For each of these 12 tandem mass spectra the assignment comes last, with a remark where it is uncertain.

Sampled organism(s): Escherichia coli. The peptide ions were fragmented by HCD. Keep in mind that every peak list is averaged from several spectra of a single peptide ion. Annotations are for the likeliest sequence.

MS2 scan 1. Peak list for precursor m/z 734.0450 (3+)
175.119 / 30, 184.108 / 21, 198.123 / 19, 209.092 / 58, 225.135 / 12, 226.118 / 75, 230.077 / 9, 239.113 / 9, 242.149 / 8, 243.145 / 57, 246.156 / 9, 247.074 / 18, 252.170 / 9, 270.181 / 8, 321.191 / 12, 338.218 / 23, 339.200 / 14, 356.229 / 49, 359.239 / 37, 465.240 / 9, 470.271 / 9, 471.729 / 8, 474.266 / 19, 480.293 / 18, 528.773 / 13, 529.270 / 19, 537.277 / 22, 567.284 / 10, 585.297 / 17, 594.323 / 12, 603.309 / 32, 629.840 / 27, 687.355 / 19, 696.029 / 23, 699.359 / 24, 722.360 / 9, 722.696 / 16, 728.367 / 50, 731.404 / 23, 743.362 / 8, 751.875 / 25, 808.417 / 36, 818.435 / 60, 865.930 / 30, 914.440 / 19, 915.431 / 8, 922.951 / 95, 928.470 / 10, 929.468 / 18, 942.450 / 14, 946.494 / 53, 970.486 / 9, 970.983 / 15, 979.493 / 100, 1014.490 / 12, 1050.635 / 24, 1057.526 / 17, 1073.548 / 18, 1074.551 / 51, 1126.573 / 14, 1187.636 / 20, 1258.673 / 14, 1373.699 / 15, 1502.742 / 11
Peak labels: 175.119 y1 | 246.156 y2 | 359.239 y3 | 474.266 y4 | 603.309 y5 | 818.435 y7 | 946.494 y8 | 1074.551 y9 | 1187.636 y10 | 594.323 y10^2 | 1258.673 y11 | 629.840 y11^2 | 1373.699 y12 | 687.355 y12^2 | 1502.742 y13 | 751.875 y13^2 | 808.417 y14^2 | 865.930 y15^2 | 922.951 y16^2 | 979.493 y17^2 | 696.029 y18^3 | 243.145 b2 | 356.229 b3 | 470.271 b4 | 585.297 b5 | 942.450 b8 | 471.729 b8^2 | 1126.573 b10 | 929.468 y8-NH3 | 465.240 y8-NH3^2 | 1057.526 y9-NH3 | 528.773 y9-H2O^2 | 529.270 y9-NH3^2 | 743.362 y13-NH3^2 | 914.440 y16-NH3^2 | 970.486 y17-H2O^2 | 970.983 y17-NH3^2 | 225.135 b2-H2O | 226.118 b2-NH3 | 338.218 b3-H2O | 339.200 b3-NH3 | 567.284 b5-H2O | 728.367 p-NH3^3 | 230.077 int(ND) | 242.149 int(LQ)
Peptide matches:
#1 NKLNDLEDALQQAK[Oxidation]EDLAR | high, 99%
Matched intensity: 78%

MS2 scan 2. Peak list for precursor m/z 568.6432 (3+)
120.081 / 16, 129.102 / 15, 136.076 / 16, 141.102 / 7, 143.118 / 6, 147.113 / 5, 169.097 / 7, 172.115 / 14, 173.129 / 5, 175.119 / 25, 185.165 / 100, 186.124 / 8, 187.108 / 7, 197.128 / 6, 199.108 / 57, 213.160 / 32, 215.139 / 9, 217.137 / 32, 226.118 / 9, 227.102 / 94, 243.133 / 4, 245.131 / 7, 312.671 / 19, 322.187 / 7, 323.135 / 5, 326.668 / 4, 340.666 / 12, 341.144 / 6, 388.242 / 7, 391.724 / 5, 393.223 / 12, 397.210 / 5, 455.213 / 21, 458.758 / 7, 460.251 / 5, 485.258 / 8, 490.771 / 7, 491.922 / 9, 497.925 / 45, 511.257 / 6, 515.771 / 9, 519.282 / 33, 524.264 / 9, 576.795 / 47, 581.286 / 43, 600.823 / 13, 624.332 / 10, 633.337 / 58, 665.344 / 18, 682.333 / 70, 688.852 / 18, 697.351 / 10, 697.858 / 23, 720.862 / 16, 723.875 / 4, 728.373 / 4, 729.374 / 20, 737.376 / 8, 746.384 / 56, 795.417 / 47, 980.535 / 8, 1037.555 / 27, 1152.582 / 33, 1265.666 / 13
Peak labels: 175.119 y1 | 322.187 y2 | 393.223 y3 | 524.264 y4 | 581.286 y5 | 682.333 y6 | 795.417 y7 | 1152.582 y10 | 576.795 y10^2 | 1265.666 y11 | 633.337 y11^2 | 697.858 y12^2 | 746.384 y13^2 | 497.925 y13^3 | 213.160 b2 | 511.257 y9-NH3^2 | 624.332 y11-H2O^2 | 688.852 y12-H2O^2 | 737.376 y13-H2O^2 | 185.165 a2 | 197.128 int(LT-H2O) | 199.108 int(PE-CO) | 215.139 int(LT) | 227.102 int(PE) | 243.133 int(EL) | 697.351 int(PELNGK[Carboxymethyl]) | 120.081 immonium F
Peptide matches:
#1 VLPELNGK[Carboxymethyl]LTGMAFR | high, 99%
Matched intensity: 68%
Source protein: Glyceraldehyde-3-phosphate dehydrogenase A (gapA, P0A9B2)
Organism: Escherichia coli

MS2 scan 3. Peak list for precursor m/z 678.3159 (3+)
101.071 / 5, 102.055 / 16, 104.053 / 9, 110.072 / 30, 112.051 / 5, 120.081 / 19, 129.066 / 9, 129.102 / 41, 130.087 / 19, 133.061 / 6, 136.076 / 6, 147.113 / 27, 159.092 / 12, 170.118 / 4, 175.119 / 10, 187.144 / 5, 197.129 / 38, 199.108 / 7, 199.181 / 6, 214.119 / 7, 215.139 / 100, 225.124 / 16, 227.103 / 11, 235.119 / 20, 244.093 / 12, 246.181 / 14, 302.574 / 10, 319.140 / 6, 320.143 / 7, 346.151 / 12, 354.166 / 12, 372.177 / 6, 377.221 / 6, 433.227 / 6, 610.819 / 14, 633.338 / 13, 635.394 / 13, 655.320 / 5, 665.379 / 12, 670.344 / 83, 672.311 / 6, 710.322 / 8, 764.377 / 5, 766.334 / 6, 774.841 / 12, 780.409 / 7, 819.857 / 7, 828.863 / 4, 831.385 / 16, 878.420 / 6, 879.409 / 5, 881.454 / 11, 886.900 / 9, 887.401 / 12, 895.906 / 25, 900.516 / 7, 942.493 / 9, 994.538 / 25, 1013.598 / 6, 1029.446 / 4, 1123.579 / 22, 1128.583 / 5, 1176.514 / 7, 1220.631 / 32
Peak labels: 147.113 y1 | 246.181 y2 | 377.221 y3 | 633.338 y6 | 764.377 y7 | 878.420 y8 | 1029.446 y9 | 1176.514 y10 | 710.322 y12^2 | 774.841 y13^2 | 831.385 y14^2 | 895.906 y15^2 | 372.177 b3 | 828.863 b14^2 | 129.102 y1-H2O | 130.087 y1-NH3 | 766.334 y13-NH3^2 | 886.900 y15-H2O^2 | 887.401 y15-NH3^2 | 225.124 b2-H2O | 354.166 b3-H2O | 819.857 b14-H2O^2 | 102.055 a1 | 215.139 a2 | 672.311 p-H2O^3 | 129.066 int(GA) | 101.071 immonium Q | 104.053 immonium M | 120.081 immonium F | 879.409 y8 iso1
Peptide matches:
#1 EIELEDKFENMGAQMVK, carrying a sodium ion in place of a proton (+21.982 Da) at an undetermined site | high, 99%
Source protein: Chaperonin GroEL (groEL, P0A6F5)
Organism: Escherichia coli

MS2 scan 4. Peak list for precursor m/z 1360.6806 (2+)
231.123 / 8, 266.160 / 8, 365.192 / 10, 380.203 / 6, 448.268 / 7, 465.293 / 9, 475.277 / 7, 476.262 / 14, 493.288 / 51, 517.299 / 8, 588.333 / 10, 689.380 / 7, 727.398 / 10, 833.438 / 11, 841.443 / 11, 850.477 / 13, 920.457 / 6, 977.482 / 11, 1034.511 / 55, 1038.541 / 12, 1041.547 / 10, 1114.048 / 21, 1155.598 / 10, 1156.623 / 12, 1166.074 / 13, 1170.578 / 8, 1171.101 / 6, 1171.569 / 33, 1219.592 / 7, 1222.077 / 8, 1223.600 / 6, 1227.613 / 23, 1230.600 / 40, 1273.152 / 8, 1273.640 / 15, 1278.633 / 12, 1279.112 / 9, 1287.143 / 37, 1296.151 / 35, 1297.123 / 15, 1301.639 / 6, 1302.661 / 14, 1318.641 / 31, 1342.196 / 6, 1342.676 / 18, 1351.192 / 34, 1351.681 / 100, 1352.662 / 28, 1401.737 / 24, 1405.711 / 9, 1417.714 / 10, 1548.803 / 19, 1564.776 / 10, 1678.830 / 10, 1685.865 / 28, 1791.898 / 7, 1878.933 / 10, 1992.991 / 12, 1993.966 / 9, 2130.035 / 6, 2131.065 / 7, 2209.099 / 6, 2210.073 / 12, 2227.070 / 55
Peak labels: 517.299 y4 | 588.333 y5 | 689.380 y6 | 833.438 y8 | 920.457 y9 | 977.482 y10 | 1034.511 y11 | 1171.569 y12 | 1993.966 y19 | 1171.101 y22^2 | 266.160 b2 | 380.203 b3 | 493.288 b4 | 727.398 b6 | 841.443 b7 | 1041.547 b9 | 1155.598 b10 | 1302.661 b11 | 1401.737 b12 | 2210.073 y21-H2O | 1219.592 y23-NH3^2 | 475.277 b4-H2O | 476.262 b4-NH3 | 1222.077 b23-H2O^2 | 1278.633 b24-H2O^2 | 1279.112 b24-NH3^2 | 465.293 a4 | 1351.681 p-H2O^2 | 365.192 int(HNL)
Peptide matches:
#1 KHNLPHNSLNFVF[Deamidated]HGGSGSTAQEIK | high, 99%
Matched intensity: 45%
Source protein: Fructose-bisphosphate aldolase class 2 (fbaA, P0AB71)
Organism: Escherichia coli

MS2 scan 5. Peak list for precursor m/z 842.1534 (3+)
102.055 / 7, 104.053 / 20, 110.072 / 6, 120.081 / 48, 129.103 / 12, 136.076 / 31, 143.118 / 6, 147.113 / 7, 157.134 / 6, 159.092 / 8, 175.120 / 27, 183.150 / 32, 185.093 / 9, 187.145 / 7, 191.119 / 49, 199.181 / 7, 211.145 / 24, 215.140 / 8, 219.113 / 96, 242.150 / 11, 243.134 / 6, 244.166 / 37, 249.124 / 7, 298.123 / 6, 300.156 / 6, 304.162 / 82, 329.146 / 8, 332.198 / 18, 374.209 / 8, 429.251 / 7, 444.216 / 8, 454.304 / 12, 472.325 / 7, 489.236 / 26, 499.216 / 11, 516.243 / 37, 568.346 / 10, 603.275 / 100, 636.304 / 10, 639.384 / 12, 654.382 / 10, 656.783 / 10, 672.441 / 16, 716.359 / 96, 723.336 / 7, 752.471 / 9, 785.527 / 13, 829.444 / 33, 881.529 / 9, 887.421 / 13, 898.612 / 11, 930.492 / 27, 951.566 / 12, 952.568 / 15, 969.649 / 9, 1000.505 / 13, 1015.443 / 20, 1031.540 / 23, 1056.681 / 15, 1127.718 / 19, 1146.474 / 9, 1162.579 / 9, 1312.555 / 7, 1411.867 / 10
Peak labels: 175.120 y1 | 472.325 y4 | 672.441 y6 | 785.527 y7 | 898.612 y8 | 969.649 y9 | 1056.681 y10 | 1127.718 y11 | 1411.867 y15 | 887.421 b9 | 444.216 b9^2 | 1000.505 b10 | 102.055 immonium E
Peptide matches:
#1 TGSNKQEAAIIGGGIASALLSLALLR | fairly high, 90%
Matched intensity: 13%

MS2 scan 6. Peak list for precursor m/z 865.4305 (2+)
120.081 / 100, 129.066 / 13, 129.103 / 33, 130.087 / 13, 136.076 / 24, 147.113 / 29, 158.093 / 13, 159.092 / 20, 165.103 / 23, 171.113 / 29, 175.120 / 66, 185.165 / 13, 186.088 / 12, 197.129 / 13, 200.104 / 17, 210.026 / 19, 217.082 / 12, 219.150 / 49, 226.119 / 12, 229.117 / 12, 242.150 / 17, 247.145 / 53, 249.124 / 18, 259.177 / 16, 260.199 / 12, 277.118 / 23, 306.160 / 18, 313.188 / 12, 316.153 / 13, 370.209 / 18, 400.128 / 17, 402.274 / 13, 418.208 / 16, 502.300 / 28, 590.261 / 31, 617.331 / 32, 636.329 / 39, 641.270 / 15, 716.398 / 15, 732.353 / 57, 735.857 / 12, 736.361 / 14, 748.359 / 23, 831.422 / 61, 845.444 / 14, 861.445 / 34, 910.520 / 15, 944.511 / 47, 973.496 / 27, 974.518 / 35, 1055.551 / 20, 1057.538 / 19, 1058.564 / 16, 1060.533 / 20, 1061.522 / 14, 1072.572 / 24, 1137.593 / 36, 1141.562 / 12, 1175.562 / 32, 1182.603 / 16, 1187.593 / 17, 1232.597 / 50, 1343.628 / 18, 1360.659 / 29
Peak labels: 175.120 y1 | 502.300 y4 | 617.331 y5 | 732.353 y6 | 831.422 y7 | 944.511 y8 | 1072.572 y9 | 1232.597 y10 | 1360.659 y11 | 171.113 b2 | 242.150 b3 | 370.209 b4 | 158.093 y1-NH3 | 735.857 y12-H2O^2 | 641.270 b6-NH3 | 736.361 y12-H2O^2 iso1
Peptide matches:
#1 LGAQQC[Carbamidomethyl]QLVDDS[Formyl]LVR | high, 99%
Matched intensity: 32%
Source protein: CTP synthase (pyrG, P0A7E5)
Organism: Escherichia coli

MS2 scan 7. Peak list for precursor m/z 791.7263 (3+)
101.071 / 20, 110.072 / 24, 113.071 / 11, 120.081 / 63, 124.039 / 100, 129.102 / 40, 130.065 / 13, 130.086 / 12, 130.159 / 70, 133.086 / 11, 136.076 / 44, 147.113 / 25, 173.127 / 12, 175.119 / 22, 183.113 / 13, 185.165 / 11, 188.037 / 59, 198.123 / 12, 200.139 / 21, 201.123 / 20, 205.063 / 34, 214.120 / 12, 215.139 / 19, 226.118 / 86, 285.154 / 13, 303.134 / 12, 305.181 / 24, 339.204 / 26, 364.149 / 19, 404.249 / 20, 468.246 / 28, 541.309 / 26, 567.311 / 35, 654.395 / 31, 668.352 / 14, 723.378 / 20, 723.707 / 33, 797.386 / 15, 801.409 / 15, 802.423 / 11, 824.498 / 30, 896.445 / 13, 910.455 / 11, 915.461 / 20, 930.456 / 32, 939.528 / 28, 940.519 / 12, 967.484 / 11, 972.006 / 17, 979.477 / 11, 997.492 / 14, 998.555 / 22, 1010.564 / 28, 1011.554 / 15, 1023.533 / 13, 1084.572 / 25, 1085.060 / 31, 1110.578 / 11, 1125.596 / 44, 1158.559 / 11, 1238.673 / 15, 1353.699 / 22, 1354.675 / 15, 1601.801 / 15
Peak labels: 147.113 y1 | 305.181 y3 | 404.249 y4 | 541.309 y5 | 654.395 y6 | 824.498 y8 | 939.528 y9 | 1010.564 y10 | 1125.596 y11 | 1238.673 y12 | 1353.699 y13 | 1601.801 y15 | 801.409 y15^2 | 915.461 y17^2 | 972.006 y18^2 | 1085.060 y20^2 | 723.707 y20^3 | 1158.559 y21^2 | 205.063 b2 | 129.102 y1-H2O | 130.086 y1-NH3 | 200.139 y2-H2O | 201.123 y2-NH3 | 668.352 y13-H2O^2 | 364.149 int(TFD) | 110.072 immonium H | 120.081 immonium F | 940.519 y9 iso1 | 1011.554 y10 iso1
Peptide matches:
#1 GM[Oxidation]PQ[Deamidated]IEVTFDIDADGILHVSAK | high, 99%
Matched intensity: 45%
Source protein: Chaperone protein DnaK (dnaK, P0A6Y8)
Organism: Escherichia coli

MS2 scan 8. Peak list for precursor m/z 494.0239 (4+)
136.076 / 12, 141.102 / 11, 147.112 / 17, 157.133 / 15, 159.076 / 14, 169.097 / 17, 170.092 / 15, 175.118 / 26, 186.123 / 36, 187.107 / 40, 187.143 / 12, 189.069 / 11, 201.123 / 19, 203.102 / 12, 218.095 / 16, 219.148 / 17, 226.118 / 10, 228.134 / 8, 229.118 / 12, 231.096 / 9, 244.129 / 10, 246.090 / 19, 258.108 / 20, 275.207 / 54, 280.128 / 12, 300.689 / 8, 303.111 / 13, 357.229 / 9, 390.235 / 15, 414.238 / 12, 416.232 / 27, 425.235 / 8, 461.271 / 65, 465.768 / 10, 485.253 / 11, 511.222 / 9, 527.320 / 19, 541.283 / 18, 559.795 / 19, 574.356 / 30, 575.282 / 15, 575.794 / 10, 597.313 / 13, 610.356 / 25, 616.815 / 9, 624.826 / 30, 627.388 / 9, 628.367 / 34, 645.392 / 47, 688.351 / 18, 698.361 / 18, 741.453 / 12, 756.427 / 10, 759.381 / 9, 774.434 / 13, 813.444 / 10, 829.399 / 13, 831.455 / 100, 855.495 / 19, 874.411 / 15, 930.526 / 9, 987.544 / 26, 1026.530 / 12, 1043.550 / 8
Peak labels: 147.112 y1 | 275.207 y2 | 390.235 y3 | 461.271 y4 | 574.356 y5 | 645.392 y6 | 774.434 y7 | 831.455 y8 | 416.232 y8^2 | 930.526 y9 | 465.768 y9^2 | 987.544 y10 | 559.795 y11^2 | 616.815 y12^2 | 229.118 b2 | 414.238 b3 | 527.320 b4 | 628.367 b5 | 741.453 b6 | 855.495 b7 | 1043.550 b9 | 187.107 y3-NH3^2 | 627.388 y6-H2O | 756.427 y7-H2O | 813.444 y8-H2O | 610.356 b5-H2O | 485.253 b8-NH3^2 | 1026.530 b9-NH3 | 201.123 a2 | 189.069 int(MG) | 218.095 int(NM-CO) | 228.134 int(LN) | 244.129 int(DK) | 246.090 int(NM) | 258.108 int(GEA) | 303.111 int(NMG)
Peptide matches:
#1 VEK[Carbamidomethyl]ITLNMGVGEAIADKK | medium, 70%
#2 [Carbamidomethyl]-VEKITLNMGVGEAIADKK | very low, 20%
#3 VE[Carbamidomethyl]KITLNMGVGEAIADKK | very low, 5%
Same sequence; the site is what is uncertain.
Source protein: Large ribosomal subunit protein uL5 (rplE, P62399)
Organism: Escherichia coli

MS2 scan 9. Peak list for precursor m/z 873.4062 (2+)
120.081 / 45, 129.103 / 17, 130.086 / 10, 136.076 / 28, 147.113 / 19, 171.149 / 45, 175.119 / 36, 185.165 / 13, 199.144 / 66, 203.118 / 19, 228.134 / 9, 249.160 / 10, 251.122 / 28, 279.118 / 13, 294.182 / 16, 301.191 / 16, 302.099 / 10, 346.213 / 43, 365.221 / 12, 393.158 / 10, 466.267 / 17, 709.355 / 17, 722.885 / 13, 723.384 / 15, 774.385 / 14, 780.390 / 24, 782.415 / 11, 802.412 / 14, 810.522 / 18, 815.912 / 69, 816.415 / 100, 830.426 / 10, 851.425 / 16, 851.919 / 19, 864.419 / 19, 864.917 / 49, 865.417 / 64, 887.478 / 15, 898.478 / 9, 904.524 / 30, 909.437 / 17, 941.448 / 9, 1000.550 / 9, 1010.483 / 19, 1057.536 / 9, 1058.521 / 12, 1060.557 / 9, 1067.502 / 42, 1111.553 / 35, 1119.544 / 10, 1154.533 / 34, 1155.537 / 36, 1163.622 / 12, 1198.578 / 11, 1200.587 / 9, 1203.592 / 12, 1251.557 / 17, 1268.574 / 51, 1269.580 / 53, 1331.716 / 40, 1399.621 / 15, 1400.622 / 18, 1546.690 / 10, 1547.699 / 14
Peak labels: 147.113 y1 | 294.182 y2 | 365.221 y3 | 466.267 y4 | 709.355 y6 | 780.390 y7 | 909.437 y8 | 1010.483 y9 | 1067.502 y10 | 1154.533 y11 | 1268.574 y12 | 1399.621 y13 | 199.144 b2 | 129.103 y1-H2O | 130.086 y1-NH3 | 1251.557 y12-NH3 | 171.149 a2 | 120.081 immonium F | 1155.537 y11 iso1 | 1269.580 y12 iso1 | 1400.622 y13 iso1
Peptide matches:
#1 VVF[Deamidated]MNSGTEANETAFK | high, 99%
Matched intensity: 39%
Source protein: Acetylornithine/succinyldiaminopimelate aminotransferase (argD, P18335)
Organism: Escherichia coli

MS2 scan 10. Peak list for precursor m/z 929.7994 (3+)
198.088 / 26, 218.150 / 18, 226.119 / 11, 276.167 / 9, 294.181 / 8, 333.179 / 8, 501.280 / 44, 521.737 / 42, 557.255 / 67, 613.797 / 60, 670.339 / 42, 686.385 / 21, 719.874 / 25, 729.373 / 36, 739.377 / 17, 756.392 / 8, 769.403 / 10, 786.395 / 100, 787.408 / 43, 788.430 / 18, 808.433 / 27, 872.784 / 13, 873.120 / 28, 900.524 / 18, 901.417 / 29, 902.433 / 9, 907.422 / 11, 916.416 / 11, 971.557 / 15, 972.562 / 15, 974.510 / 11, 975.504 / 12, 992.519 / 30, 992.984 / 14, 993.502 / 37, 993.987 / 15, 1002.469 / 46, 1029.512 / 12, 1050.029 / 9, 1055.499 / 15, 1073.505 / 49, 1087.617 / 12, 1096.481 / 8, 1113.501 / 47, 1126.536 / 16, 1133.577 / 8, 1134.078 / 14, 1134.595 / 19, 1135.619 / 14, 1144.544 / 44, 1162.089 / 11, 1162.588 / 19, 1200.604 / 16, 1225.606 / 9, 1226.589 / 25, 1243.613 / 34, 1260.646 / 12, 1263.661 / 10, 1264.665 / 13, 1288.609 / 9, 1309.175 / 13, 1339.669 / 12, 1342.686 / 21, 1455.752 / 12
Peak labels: 276.167 y2 | 501.280 y4 | 729.373 y6 | 786.395 y7 | 901.417 y8 | 1002.469 y9 | 1073.505 y10 | 1144.544 y11 | 1243.613 y12 | 1342.686 y13 | 1455.752 y14 | 1055.499 y10-H2O | 1126.536 y11-H2O | 1225.606 y12-H2O | 1226.589 y12-NH3 | 613.797 y12-NH3^2 | 719.874 y14-NH3^2 | 787.408 y7 iso1 | 902.433 y8 iso1
Peptide matches:
#1 NMITGAA[Trimethyl]QM[Oxidation]DGAILVVAATDGPMPQTR | low, 50%
#2 NM[Oxidation]ITGAA[Trimethyl]QMDGAILVVAATDGPMPQTR | low, 40%
Same sequence; the site is what is uncertain.

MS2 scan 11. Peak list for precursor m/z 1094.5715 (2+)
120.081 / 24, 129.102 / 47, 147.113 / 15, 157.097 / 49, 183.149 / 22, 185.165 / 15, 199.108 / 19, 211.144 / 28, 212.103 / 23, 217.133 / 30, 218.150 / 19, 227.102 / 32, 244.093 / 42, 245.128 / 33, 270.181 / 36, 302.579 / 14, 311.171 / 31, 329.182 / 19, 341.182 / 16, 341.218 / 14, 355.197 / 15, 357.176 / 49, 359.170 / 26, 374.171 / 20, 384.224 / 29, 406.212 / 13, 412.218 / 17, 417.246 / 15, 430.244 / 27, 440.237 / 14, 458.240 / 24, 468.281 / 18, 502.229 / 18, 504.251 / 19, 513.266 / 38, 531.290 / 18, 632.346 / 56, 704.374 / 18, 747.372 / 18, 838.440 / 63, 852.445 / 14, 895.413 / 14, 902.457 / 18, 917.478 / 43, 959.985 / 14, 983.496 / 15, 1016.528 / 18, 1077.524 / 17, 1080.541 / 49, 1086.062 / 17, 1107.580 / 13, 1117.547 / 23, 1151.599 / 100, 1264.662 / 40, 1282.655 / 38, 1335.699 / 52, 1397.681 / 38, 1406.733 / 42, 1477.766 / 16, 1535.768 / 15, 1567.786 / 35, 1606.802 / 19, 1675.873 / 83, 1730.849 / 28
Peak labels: 504.251 y5 | 632.346 y6 | 747.372 y7 | 917.478 y9 | 1080.541 y10 | 1264.662 y12 | 1335.699 y13 | 1406.733 y14 | 1477.766 y15 | 1675.873 y17 | 838.440 y17^2 | 959.985 y19^2 | 1016.528 y20^2 | 157.097 b1 | 270.181 b2 | 384.224 b3 | 513.266 b4 | 129.102 a1 | 1086.062 p-NH3^2 | 199.108 int(PT) | 227.102 int(EP) | 244.093 int(NE) | 341.182 int(PTAA) | 357.176 int(INE) | 412.218 int(PTAAA)
Peptide matches:
#1 [Carbamyl]-IINEPTAAALAYGLDKGTGNR | high, 99%
Matched intensity: 50%
Source protein: Chaperone protein DnaK (dnaK, P0A6Y8)
Organism: Escherichia coli

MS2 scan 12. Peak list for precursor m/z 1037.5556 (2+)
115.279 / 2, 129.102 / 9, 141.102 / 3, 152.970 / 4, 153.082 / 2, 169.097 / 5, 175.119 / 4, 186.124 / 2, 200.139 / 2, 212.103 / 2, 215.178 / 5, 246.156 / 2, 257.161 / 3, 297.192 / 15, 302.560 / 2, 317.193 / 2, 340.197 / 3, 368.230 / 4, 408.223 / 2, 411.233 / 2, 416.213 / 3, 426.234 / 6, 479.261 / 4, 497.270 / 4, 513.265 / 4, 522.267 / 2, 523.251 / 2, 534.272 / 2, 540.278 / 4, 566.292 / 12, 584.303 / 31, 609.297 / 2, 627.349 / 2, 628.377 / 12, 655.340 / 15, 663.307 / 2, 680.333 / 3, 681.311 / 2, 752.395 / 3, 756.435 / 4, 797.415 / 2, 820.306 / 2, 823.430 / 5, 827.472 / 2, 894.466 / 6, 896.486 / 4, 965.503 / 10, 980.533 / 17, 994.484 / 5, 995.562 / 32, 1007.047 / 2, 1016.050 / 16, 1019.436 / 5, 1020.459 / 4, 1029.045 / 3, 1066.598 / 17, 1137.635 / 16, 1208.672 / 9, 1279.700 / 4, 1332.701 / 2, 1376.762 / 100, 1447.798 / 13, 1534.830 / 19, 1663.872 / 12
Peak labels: 175.119 y1 | 246.156 y2 | 317.193 y3 | 628.377 y6 | 756.435 y7 | 827.472 y8 | 995.562 y10 | 1066.598 y11 | 1137.635 y12 | 1208.672 y13 | 1279.700 y14 | 1376.762 y15 | 1447.798 y16 | 1534.830 y17 | 1663.872 y18 | 896.486 y19^2 | 980.533 y21^2 | 212.103 b2 | 411.233 b4 | 540.278 b5 | 823.430 y18-H2O^2 | 522.267 b5-H2O | 523.251 b5-NH3 | 609.297 b6-H2O | 680.333 b7-H2O | 1029.045 p-NH3^2 | 141.102 int(PA-CO) | 169.097 int(PA) | 200.139 int(AK) | 297.192 int(PAK) | 416.213 int(AKES) | 426.234 int(PAKE) | 479.261 int(PAAAAP) | 513.265 int(PAKES) | 566.292 int(PAAQPT) | 584.303 int(PAKESA)
Peptide matches:
#1 [Carbamyl]-APAKESAPAAAAPAAQPTLAAR | fairly high, 95%
Matched intensity: 76%